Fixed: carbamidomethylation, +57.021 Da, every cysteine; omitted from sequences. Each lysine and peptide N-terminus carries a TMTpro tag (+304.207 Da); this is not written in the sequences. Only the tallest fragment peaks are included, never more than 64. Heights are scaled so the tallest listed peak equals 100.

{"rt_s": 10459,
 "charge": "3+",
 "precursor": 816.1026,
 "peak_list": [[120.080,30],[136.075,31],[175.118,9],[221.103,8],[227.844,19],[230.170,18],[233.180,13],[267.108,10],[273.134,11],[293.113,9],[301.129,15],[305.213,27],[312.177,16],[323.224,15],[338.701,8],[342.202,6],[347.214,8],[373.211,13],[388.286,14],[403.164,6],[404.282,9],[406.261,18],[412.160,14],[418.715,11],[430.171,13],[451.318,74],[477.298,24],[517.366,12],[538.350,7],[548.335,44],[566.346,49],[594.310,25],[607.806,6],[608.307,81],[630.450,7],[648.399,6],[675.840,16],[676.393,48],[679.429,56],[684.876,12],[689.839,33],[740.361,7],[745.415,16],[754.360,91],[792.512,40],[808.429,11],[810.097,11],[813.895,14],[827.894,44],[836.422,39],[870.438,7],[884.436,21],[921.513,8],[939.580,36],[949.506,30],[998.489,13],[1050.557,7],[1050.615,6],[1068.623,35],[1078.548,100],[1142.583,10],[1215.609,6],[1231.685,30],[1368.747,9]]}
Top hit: TAAQCLEHYEFLLDK (99%)
Modifications: only the fixed ones
Formula: C98[13C]14H174N22[15N]4O32S
Theoretical neutral mass: 2445.2859 Da
Cleavages seen: 14 of 14
From protein: Cell division cycle 5-like protein (CDC5L, Q99459)
Protein's organism: Homo sapiens
Residues whose order the peaks leave open: none
Explained peaks:
m/z 120.080: imm. F
m/z 136.075: imm. Y
m/z 267.108: int EH
m/z 273.134: int HY-CO
m/z 293.113: int YE
m/z 301.129: int HY
m/z 305.213: whole tag
m/z 342.202: int LLD
m/z 403.164: int CLE
m/z 406.261: b1+
m/z 412.160: int EHY-H2O
m/z 430.171: int EHY
m/z 451.318: y1+
m/z 477.298: b2+
m/z 548.335: b3+
m/z 566.346: y2+
m/z 608.307: b8++
m/z 648.399: a4+
m/z 676.393: b4+
m/z 679.429: y3+
m/z 684.876: y8++
m/z 689.839: b9++
m/z 754.360: b10++
m/z 792.512: y4+
m/z 808.429: a5+
m/z 810.097: precursor-H2O+++
m/z 827.894: b11++
m/z 836.422: b5+
m/z 884.436: b12++
m/z 921.513: a6+
m/z 939.580: y5+
m/z 949.506: b6+
m/z 998.489: b14++
m/z 1050.557: a7+
m/z 1050.615: y6-H2O+
m/z 1068.623: y6+
m/z 1078.548: b7+
m/z 1215.609: b8+
m/z 1231.685: y7+
m/z 1368.747: y8+

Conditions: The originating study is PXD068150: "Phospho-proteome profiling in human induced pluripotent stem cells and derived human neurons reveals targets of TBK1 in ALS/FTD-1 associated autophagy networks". Organism: Homo sapiens. Recorded for this sample: method: TMTpro 18-plex, Orbitrap HCD MS2. Proteins were subjected to digestion with trypsin. The technique used to fragment the peptides was HCD.